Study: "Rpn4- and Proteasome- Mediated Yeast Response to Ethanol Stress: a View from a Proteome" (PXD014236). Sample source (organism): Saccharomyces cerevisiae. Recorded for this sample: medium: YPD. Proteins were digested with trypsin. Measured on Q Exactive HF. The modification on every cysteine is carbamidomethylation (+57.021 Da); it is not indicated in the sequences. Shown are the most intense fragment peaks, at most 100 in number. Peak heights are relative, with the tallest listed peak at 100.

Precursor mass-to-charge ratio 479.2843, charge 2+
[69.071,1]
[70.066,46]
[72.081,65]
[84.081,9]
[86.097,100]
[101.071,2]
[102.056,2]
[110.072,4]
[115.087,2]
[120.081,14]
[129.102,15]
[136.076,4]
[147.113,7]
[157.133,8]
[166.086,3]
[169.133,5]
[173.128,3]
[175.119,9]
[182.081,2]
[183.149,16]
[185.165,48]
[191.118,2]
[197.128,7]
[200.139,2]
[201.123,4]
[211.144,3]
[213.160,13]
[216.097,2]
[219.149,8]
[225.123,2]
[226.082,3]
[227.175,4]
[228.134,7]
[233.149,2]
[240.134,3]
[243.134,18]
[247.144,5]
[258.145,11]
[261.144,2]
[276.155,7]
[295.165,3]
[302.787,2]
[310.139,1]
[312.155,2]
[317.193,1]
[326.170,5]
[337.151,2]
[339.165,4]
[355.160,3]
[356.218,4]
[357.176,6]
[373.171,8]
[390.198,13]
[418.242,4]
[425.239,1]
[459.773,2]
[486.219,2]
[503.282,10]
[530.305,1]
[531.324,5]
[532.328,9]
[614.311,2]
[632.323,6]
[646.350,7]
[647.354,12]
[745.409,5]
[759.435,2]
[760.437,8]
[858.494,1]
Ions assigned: y(1) +K = 147.113 | y(2) +E = 276.155 | y(3) +N = 390.198 | y(4) +L = 503.282 | y(5) +E = 632.323 | y(6) +L = 745.409 | y(7) +L = 858.494 | b(2) +VL = 213.160 | y(1)-H2O = 129.102 | y(2)-H2O = 258.145 | y(3)-NH3 = 373.171 | y(5)-H2O = 614.311 | a(2) = 185.165 | internal LN-CO = 200.139 | internal LE-H2O = 225.123 | internal LL = 227.175 | internal LN = 228.134 | internal LE = 243.134 | internal ELN-H2O = 339.165 | internal LLE = 356.218 | internal ELN = 357.176 | internal ELNE = 486.219 | Imm-V = 72.081 | Imm-K-NH3 = 84.081 | Imm-L/I = 86.097 | Imm-E = 102.056
Ranked matches:
* VLLELNEK (99%)
Mods: none | Monoisotopic mass: 956.5542 Da | Explained intensity: 62% | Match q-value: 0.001 | From protein: Hexokinase-1 (HXK1, P04806) | Residues: 317-324 | Cleavage: one end was not made by the enzyme | Order not fixed by the main ion series: none